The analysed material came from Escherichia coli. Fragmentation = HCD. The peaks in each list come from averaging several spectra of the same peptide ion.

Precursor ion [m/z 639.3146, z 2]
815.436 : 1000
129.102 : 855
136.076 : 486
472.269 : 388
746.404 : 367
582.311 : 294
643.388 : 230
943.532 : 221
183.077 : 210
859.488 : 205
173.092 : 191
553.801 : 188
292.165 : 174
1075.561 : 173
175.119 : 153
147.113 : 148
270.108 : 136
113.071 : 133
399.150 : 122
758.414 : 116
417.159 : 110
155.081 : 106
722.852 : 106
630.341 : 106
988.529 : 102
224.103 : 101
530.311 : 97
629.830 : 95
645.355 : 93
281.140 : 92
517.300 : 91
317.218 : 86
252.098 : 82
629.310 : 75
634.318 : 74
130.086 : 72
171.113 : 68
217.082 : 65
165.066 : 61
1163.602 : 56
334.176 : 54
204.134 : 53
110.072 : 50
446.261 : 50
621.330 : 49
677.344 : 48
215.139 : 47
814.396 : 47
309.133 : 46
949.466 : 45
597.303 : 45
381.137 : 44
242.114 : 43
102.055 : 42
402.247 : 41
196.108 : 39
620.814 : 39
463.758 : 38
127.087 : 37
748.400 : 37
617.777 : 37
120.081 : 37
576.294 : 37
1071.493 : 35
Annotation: 147.113 y(1), 317.218 y(3), 446.261 y(4), 517.300 y(5), 645.355 y(6), 746.404 y(7), 859.488 y(8), 988.529 y(9), 1075.561 y(10), 129.102 y(1)-H2O, 130.086 y(1)-NH3, 102.055 immonium E
Match: DSSELTQAEAVK 99%
Monoisotopic mass: 1276.6147 Da
Explained intensity: 27%
Backbone bonds with an ion: 9 of 11